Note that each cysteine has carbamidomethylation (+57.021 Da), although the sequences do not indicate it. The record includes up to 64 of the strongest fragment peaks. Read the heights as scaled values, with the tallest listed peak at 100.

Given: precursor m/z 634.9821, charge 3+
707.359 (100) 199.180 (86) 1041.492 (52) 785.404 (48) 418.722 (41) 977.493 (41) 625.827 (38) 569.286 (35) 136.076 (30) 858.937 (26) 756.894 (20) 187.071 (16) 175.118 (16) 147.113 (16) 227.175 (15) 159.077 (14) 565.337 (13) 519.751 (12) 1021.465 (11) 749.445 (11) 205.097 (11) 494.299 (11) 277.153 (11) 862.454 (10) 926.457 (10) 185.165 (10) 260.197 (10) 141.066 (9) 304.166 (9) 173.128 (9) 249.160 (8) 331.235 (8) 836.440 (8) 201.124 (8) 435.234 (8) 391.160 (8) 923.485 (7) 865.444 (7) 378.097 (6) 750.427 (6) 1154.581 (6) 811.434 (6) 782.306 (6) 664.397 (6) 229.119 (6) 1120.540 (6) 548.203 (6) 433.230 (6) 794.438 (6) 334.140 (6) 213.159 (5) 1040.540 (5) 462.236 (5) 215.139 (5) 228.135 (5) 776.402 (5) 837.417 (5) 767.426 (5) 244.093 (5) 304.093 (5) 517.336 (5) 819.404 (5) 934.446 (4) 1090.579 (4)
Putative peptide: GEFGVYLVSDGTSRPYR (confidence 99%)
Mods: none
Matched intensity: 54%
Cleavages seen: 10 of 16
Observed mass: 1901.924 Da
Residues the ladder does not order: G1-E2, S9-D10, G11-R14, P15-Y16
Identified fragments:
707.359 (100)[y12(2+)] 199.180 (86)[?] 1041.492 (52)[?] 785.404 (48)[y14(2+)] 418.722 (41)[y7(2+)] 977.493 (41)[?] 625.827 (38)[y11(2+)] 569.286 (35)[y10(2+)] 136.076 (30)[imm(Y)] 858.937 (26)[y15(2+)] 756.894 (20)[y13(2+)] 187.071 (16)[b2] 175.118 (16)[y1] 147.113 (16)[?] 227.175 (15)[?] 159.077 (14)[a2] 565.337 (13)[?] 519.751 (12)[y9(2+)] 1021.465 (11)[y9-NH3] 749.445 (11)[?] 205.097 (11)[internal FG] 494.299 (11)[?] 277.153 (11)[internal YL] 862.454 (10)[?] 926.457 (10)[?] 185.165 (10)[internal LV-CO] 260.197 (10)[?] 141.066 (9)[?] 304.166 (9)[internal FGV] 173.128 (9)[?] 249.160 (8)[internal YL-CO] 331.235 (8)[?] 836.440 (8)[y7] 201.124 (8)[?] 435.234 (8)[y3] 391.160 (8)[b4] 923.485 (7)[?] 865.444 (7)[b8] 378.097 (6)[?] 750.427 (6)[?] 1154.581 (6)[?] 811.434 (6)[?] 782.306 (6)[?] 664.397 (6)[?] 229.119 (6)[?] 1120.540 (6)[y10-NH3] 548.203 (6)[?] 433.230 (6)[?] 794.438 (6)[?] 334.140 (6)[b3] 213.159 (5)[internal LV] 1040.540 (5)[?] 462.236 (5)[?] 215.139 (5)[?] 228.135 (5)[?] 776.402 (5)[y14-H2O(2+)] 837.417 (5)[?] 767.426 (5)[?] 244.093 (5)[?] 304.093 (5)[?] 517.336 (5)[?] 819.404 (5)[y7-NH3] 934.446 (4)[?] 1090.579 (4)[?]

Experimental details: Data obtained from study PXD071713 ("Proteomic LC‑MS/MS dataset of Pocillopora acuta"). Sample: Pocillopora acuta. The sample: material: whole larvae (pool of 10); time: stage 4 settler. Protease for the digest: trypsin. These are HCD spectra acquired on Q Exactive HF.